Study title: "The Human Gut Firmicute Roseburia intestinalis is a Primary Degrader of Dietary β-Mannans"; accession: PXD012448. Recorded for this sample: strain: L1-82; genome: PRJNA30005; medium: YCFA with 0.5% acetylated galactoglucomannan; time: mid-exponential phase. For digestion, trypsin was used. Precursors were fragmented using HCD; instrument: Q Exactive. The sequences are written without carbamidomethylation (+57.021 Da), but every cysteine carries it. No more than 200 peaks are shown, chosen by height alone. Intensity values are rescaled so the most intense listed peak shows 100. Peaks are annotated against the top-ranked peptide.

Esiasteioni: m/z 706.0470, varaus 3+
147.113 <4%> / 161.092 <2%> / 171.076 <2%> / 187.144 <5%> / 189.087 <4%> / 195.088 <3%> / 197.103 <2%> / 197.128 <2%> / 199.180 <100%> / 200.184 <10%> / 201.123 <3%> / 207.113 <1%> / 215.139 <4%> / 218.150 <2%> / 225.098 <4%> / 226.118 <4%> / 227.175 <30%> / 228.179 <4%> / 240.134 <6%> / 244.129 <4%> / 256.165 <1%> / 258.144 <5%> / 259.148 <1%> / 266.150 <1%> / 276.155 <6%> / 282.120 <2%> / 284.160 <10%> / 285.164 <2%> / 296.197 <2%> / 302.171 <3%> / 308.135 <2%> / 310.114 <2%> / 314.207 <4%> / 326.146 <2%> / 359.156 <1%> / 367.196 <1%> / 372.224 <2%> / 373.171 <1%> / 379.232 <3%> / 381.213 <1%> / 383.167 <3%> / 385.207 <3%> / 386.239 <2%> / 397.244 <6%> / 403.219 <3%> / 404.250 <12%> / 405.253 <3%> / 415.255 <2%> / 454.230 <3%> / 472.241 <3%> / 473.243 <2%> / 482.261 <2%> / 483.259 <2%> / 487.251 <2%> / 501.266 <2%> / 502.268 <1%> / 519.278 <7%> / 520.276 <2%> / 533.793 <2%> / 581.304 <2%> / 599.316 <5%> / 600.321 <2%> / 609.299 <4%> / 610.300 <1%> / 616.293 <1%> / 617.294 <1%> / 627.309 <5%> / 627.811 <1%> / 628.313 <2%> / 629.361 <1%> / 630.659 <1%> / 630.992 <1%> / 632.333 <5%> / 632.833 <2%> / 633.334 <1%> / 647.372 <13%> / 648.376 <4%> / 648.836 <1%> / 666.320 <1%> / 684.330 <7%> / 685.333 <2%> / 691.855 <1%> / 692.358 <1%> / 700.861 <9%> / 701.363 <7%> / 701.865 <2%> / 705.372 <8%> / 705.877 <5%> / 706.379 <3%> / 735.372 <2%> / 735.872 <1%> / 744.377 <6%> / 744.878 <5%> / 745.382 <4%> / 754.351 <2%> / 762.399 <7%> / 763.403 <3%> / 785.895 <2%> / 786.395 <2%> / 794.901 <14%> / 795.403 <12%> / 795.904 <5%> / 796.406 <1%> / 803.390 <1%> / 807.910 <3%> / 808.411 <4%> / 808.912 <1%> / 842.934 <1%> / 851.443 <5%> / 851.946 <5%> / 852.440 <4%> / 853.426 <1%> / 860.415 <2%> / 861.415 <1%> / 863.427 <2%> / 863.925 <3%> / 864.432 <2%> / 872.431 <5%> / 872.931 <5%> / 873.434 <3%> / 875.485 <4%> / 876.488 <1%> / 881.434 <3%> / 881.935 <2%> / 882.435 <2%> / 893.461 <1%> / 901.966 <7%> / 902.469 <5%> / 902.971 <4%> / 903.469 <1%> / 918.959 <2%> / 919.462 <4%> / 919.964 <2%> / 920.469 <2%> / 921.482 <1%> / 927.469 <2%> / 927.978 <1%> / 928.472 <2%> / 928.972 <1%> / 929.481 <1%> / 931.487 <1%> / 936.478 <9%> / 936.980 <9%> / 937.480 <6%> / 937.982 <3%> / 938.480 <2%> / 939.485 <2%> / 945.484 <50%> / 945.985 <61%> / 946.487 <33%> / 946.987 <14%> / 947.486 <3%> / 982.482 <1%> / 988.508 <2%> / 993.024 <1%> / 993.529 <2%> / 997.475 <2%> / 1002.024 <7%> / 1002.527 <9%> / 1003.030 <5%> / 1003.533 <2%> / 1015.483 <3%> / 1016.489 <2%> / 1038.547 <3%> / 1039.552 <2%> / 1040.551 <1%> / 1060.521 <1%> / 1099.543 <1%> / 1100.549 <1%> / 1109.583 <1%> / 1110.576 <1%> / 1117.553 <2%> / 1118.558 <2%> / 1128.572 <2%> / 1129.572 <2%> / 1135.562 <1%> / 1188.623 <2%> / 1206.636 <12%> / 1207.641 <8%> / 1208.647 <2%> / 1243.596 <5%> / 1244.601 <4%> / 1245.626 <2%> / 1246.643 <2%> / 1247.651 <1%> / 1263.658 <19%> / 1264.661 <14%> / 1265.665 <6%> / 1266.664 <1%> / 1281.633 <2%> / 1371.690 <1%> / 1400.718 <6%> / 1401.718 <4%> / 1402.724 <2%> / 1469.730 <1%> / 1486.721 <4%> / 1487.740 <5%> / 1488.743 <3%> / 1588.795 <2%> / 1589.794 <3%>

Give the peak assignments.
147.11: y1+
276.16: y2+
404.25: y3+
519.28: y4+
647.37: y5+
762.40: y6+
875.49: y7+
1038.55: y8+
1109.58: y9+
1206.64: y10+
1263.66: y11+
632.33: y11++
1400.72: y12+
700.86: y12++
1487.74: y13+
744.38: y13++
1588.80: y14+
794.90: y14++
851.44: y15++
901.97: y16++
945.48: y17++
630.66: y17+++
1002.02: y18++
227.18: b2+
314.21: b3+
415.26: b4+
258.14: y2-H2O+
386.24: y3-H2O+
501.27: y4-H2O+
629.36: y5-H2O+
1188.62: y10-H2O+
691.86: y12-H2O++
1469.73: y13-H2O+
785.90: y14-H2O++
842.93: y15-NH3++
893.46: y16-NH3++
936.48: y17-H2O++
993.02: y18-H2O++
296.20: b3-H2O+
397.24: b4-H2O+
199.18: a2+
161.09: internal-ST-CO
171.08: internal-ST-H2O
187.14: internal-TI-CO
189.09: internal-ST
195.09: internal-HG
197.10: internal-SH-CO
197.13: internal-TI-H2O
201.12: internal-IS
215.14: internal-TI
225.10: internal-SH
226.12: internal-GPA
244.13: internal-DK
282.12: internal-SHG
284.16: internal-IST-H2O
302.17: internal-IST
308.14: internal-TSH-H2O
326.15: internal-TSH
359.16: internal-DKD
372.22: internal-KDK
373.17: internal-DKE
383.17: internal-TSHG
403.22: internal-STIT
472.24: internal-LDKD
487.25: internal-DKDK
520.28: internal-YLDK
200.18: a2+ M+1
228.18: b2+ M+1
259.15: y2-H2O+ M+1
285.16: internal-IST-H2O M+1
405.25: y3+ M+1
473.24: internal-LDKD M+1
502.27: y4-H2O+ M+1
630.99: y17+++ M+1
632.83: y11++ M+1
633.33: y11++ M+2
648.38: y5+ M+1
692.36: y12-H2O++ M+1
701.36: y12++ M+1
701.87: y12++ M+2
744.88: y13++ M+1
745.38: y13++ M+2
763.40: y6+ M+1
786.40: y14-H2O++ M+1
795.40: y14++ M+1
795.90: y14++ M+2
796.41: y14++ M+3
851.95: y15++ M+1
876.49: y7+ M+1
902.47: y16++ M+1
902.97: y16++ M+2
903.47: y16++ M+3
936.98: y17-H2O++ M+1
937.48: y17-H2O++ M+2
937.98: y17-H2O++ M+3
945.99: y17++ M+1
946.49: y17++ M+2
946.99: y17++ M+3
993.53: y18-H2O++ M+1
1002.53: y18++ M+1
1003.03: y18++ M+2
1003.53: y18++ M+3
1039.55: y8+ M+1
1040.55: y8+ M+2
1207.64: y10+ M+1
1208.65: y10+ M+2
1264.66: y11+ M+1
1265.67: y11+ M+2
1266.66: y11+ M+3
1401.72: y12+ M+1
1402.72: y12+ M+2
1488.74: y13+ M+1
1589.79: y14+ M+1

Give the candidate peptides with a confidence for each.
1. IISTITSHGPAYLDKDKEK (confidence 0.99)